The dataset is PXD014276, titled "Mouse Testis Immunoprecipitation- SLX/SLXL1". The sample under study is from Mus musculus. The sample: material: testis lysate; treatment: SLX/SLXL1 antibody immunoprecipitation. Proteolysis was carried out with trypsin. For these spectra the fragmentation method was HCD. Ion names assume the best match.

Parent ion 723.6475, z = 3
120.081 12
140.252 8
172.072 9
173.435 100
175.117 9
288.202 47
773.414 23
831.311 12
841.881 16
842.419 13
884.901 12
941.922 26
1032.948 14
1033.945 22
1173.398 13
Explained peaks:
175.12 y1
288.20 y2
773.41 y6
884.90 y14++
941.92 y15++
172.07 b2
120.08 F immonium
Possible peptides:
  NGDNSSDRENC(cam)FEQLDLR [90%]
Error: +0.8 ppm
Matched intensity: 41%
Organism: Mus musculus
Stretches of unproven order: N1-G2, S5-F12, E13-D16